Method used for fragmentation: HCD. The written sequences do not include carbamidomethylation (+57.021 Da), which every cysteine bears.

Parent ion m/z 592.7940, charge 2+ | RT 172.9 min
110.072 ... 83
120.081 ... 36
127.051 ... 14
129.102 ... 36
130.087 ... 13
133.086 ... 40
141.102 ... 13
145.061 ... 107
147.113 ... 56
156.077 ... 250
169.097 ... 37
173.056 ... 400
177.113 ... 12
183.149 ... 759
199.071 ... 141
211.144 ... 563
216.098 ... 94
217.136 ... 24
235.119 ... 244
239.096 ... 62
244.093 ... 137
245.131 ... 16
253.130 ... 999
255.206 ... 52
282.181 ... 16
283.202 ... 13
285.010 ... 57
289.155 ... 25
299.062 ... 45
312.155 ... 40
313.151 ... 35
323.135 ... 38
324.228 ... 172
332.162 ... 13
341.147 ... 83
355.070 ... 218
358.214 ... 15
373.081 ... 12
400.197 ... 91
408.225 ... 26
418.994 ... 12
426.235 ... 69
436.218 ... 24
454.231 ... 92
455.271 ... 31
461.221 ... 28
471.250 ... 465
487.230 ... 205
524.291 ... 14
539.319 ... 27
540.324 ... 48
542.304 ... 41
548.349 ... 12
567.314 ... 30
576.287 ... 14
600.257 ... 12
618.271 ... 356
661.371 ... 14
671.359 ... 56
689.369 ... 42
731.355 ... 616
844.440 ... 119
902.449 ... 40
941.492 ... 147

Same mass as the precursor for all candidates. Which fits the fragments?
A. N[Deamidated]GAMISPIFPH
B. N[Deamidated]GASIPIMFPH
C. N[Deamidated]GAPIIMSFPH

Candidate C. Tally of matched b and y ions: 7 for A, 7 for B and 14 for C.

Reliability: 99%
Assigned peaks: Imm-H 110.072; Imm-F 120.081; internal AP-28 141.102; a_2 145.061; y_1 156.077; internal AP 169.097; b_2 173.056; internal PI-28 183.149; internal PI 211.144; a_3 216.098; internal IM-28 217.136; y_2-18 235.119; b_3 244.093; internal IM 245.131; y_2 253.130; internal API 282.181; a_4 313.151; b_4-18 323.135; internal PII 324.228; internal IMS 332.162; b_4 341.147; internal IIM 358.214; y_3 400.197; a_5 426.235; b_5-18 436.218; b_5 454.231; internal PIIM 455.271; y_8^2 471.250; y_4 487.230; a_6 539.319; internal PIIMS 542.304; b_6 567.314; y_5-18 600.257; y_5 618.271; internal PIIMSF 689.369; y_6 731.355; y_7 844.440; y_8 941.492